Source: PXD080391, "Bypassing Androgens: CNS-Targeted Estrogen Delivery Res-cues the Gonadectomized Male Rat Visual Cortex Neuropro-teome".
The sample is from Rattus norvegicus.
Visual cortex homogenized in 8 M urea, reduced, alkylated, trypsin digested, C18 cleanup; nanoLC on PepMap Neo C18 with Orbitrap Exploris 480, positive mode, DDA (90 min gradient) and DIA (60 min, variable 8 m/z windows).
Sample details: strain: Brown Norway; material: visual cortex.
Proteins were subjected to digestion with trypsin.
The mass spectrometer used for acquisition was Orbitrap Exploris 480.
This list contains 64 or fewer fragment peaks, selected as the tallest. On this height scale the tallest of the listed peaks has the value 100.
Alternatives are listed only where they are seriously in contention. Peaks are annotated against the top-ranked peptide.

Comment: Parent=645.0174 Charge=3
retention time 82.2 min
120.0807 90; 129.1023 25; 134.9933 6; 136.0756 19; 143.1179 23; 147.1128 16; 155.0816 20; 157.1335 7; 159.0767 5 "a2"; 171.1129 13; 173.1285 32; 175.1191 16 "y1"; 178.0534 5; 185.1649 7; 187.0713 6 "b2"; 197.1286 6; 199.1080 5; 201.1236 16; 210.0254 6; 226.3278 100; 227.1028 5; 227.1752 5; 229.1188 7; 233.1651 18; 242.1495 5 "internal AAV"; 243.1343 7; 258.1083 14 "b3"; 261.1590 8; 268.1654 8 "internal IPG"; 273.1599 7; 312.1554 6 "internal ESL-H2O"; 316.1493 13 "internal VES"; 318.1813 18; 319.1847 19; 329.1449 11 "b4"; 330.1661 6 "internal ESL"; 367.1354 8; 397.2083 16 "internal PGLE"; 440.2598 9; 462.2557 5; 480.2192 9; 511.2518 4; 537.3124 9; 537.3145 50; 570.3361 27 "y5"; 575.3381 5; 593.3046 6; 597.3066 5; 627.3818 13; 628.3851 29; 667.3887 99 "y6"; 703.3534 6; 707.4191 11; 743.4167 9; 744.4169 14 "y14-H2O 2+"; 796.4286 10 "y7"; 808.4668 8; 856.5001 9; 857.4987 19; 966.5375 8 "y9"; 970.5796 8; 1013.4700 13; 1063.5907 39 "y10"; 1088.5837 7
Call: ADAAVESLIPGLEPPVAQR
Est. probability: 99%
Modifications: none; Elemental formula: C85H141N23O28; Error: -0.7 ppm; Share of listed intensity explained: 29%; Cleavages seen: 9 of 18; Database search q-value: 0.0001; Protein: AP2-associated protein kinase 1 (Aak1, P0C1X8); Position in protein: 826-844; Species: Rattus norvegicus